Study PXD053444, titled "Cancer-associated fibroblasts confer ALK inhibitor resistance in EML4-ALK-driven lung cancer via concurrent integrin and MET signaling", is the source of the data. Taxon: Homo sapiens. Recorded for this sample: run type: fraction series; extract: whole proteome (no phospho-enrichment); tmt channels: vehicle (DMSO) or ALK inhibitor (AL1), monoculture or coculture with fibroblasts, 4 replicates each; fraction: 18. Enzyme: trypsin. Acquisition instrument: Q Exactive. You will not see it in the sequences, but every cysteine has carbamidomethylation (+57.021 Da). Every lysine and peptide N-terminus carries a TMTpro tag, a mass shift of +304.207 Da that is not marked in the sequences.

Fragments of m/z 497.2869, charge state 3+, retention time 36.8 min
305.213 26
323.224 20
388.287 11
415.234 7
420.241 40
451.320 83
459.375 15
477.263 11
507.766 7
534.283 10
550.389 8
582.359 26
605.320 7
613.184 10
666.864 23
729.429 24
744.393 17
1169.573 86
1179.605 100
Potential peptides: {"DNARFMK": "99%"}
Mods: only the fixed ones
Molecular formula: C53[13C]14H110N14[15N]4O17S
Calculated monoisotopic mass: 1488.8368 Da
Share of listed intensity explained: 44%
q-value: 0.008
Source protein: Protein transport protein Sec23B (SEC23B, Q15437)
Taxon: Homo sapiens
Measured neutral mass: 1488.839 Da
Ions assigned:
| m/z | ion |
|---|---|
| 305.213 | cleaved tag |
| 420.241 | b(1) |
| 451.320 | y(1) |
| 534.283 | b(2) |
| 582.359 | y(2) |
| 605.320 | b(3) |
| 729.429 | y(3) |
| 744.393 | b(4)-NH3 |